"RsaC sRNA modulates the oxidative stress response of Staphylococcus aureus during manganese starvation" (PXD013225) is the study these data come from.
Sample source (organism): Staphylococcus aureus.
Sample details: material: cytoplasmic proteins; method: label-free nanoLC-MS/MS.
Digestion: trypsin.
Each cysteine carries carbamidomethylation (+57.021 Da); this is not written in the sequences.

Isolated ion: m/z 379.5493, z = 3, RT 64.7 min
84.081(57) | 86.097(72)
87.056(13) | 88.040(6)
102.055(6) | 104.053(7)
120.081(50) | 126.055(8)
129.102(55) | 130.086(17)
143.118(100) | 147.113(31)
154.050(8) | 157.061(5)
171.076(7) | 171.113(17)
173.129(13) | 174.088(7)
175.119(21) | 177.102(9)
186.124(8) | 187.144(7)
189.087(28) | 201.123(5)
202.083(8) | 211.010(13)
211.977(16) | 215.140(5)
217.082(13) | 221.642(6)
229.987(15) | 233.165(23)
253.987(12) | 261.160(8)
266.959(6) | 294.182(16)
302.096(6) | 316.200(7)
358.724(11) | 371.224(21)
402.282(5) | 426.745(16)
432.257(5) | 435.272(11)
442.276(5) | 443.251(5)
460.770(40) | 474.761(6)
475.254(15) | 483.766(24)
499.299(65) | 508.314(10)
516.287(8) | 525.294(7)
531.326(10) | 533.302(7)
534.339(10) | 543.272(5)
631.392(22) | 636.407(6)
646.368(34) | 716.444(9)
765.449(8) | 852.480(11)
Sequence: AVNSEKTLFK (firm, 99%)
Mods: none; Elemental formula: C51H85N13O16; Matched intensity: 49%; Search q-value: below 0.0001; Residues the ladder does not order: T7-L8
Peak labels:
84.081(57) "imm(K-NH3)" | 86.097(72) "imm(L/I)"
87.056(13) "imm(N)" | 88.040(6) "n/a"
102.055(6) "imm(E)" | 104.053(7) "n/a"
120.081(50) "imm(F)" | 126.055(8) "n/a"
129.102(55) "y1-H2O" | 130.086(17) "y1-NH3"
143.118(100) "a2" | 147.113(31) "y1"
154.050(8) "n/a" | 157.061(5) "n/a"
171.076(7) "n/a" | 171.113(17) "b2"
173.129(13) "n/a" | 174.088(7) "n/a"
175.119(21) "n/a" | 177.102(9) "n/a"
186.124(8) "n/a" | 187.144(7) "n/a"
189.087(28) "n/a" | 201.123(5) "n/a"
202.083(8) "n/a" | 211.010(13) "n/a"
211.977(16) "n/a" | 215.140(5) "n/a"
217.082(13) "n/a" | 221.642(6) "n/a"
229.987(15) "n/a" | 233.165(23) "n/a"
253.987(12) "n/a" | 261.160(8) "n/a"
266.959(6) "n/a" | 294.182(16) "y2"
302.096(6) "n/a" | 316.200(7) "n/a"
358.724(11) "n/a" | 371.224(21) "n/a"
402.282(5) "n/a" | 426.745(16) "y7++"
432.257(5) "n/a" | 435.272(11) "n/a"
442.276(5) "n/a" | 443.251(5) "n/a"
460.770(40) "n/a" | 474.761(6) "y8-H2O++"
475.254(15) "y8-NH3++" | 483.766(24) "y8++"
499.299(65) "n/a" | 508.314(10) "y4"
516.287(8) "n/a" | 525.294(7) "n/a"
531.326(10) "n/a" | 533.302(7) "y9++"
534.339(10) "n/a" | 543.272(5) "n/a"
631.392(22) "n/a" | 636.407(6) "y5"
646.368(34) "n/a" | 716.444(9) "n/a"
765.449(8) "y6" | 852.480(11) "y7"